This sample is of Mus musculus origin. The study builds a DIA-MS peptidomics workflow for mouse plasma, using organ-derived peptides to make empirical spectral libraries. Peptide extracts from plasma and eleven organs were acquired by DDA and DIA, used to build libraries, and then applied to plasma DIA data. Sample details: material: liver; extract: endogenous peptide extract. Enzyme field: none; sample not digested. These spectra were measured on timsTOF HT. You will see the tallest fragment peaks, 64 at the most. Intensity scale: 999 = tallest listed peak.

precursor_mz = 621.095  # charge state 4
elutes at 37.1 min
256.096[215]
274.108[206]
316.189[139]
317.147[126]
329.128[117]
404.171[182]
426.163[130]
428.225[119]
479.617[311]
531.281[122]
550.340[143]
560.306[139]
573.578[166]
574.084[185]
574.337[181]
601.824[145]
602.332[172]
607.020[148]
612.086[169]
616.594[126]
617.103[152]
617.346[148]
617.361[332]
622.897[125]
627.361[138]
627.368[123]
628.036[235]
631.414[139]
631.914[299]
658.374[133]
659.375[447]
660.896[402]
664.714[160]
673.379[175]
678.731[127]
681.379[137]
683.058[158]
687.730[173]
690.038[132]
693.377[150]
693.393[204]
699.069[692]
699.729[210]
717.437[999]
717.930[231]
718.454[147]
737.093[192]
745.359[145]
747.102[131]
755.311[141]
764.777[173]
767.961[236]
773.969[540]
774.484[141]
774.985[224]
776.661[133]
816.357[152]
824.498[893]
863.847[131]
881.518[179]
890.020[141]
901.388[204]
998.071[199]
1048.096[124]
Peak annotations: 717.437 = y12^2; 824.498 = y14^2; 699.069 = y18^3; 773.969 = y13^2; 256.096 = b3-18; 274.108 = b3; 881.518 = y15-17^2; 816.357 = b8-18; 890.020 = y15^2; 316.189 = internal TIT; 631.414 = y10^2; 317.147 = internal TNT; 616.594 = precursor-18^4; 622.897 = y10-17^2; 1048.096 = y18^2; 627.368 = y16^3
ID: GDTITNTMTLGDIVYKRVSKRI
Certainty: highly likely, 90%
Mods: none | Molecular formula: C107H185N31O34S | Matched intensity: 36% | Cleavages seen: 8 of 21 | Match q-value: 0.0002 | Protein match: Fatty acid-binding protein, liver (Fabp1, P12710) | Position in protein: 106-127 | Species: Mus musculus | Observed mass: 2480.351 Da | Residues whose order the peaks leave open: G1-T3, T5-N6, G11-D12, I13-I22